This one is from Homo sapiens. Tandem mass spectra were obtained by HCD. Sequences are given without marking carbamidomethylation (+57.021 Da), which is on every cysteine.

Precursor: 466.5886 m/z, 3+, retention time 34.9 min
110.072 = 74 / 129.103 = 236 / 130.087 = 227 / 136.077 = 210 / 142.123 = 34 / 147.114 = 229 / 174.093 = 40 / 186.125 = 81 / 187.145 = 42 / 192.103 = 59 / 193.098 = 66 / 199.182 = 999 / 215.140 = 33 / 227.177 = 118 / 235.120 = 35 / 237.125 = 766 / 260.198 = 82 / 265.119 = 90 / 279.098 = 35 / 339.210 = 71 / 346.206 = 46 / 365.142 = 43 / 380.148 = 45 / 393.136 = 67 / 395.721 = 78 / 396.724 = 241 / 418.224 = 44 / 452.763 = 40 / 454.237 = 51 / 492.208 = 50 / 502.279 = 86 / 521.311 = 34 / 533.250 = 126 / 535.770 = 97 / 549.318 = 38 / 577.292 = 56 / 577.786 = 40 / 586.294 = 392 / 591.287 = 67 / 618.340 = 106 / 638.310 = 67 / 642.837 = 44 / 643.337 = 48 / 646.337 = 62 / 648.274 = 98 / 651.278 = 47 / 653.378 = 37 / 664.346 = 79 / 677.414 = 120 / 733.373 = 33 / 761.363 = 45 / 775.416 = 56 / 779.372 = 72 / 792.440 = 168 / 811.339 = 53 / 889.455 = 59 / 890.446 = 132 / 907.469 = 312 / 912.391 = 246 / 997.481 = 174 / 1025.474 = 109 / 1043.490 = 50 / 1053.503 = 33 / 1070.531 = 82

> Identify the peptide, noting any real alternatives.
  LITYDDRFNLK: almost certain

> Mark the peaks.
129.103 [y1-H2O], 130.087 [y1-NH3], 136.077 [imm. Y], 147.114 [y1], 187.145 [int IT-CO], 199.182 [a2], 215.140 [int IT], 227.177 [b2], 237.125 [int TY-CO], 260.198 [y2], 265.119 [int TY], 279.098 [int YD], 339.210 [y5^2+], 380.148 [int TYD], 396.724 [y6^2+], 418.224 [int RFN], 454.237 [y7^2+], 521.311 [y4], 533.250 [int DRFN], 535.770 [y8^2+], 577.292 [y9-H2O^2+], 577.786 [y9-NH3^2+], 586.294 [y9^2+], 642.837 [y10^2+], 643.337 [y10^2+ isotope], 677.414 [y5], 775.416 [y6-NH3], 792.440 [y6], 889.455 [y7-H2O], 890.446 [y7-NH3], 907.469 [y7], 1053.503 [y8-NH3], 1070.531 [y8]

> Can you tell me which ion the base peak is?
The ion a2 accounts for m/z 199.182: the first 2 residues (LI), charge 1+, minus CO.

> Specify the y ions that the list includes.
y1, y2, y4, y5, y6, y7, y8, y9 and y10.

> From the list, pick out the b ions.
b2.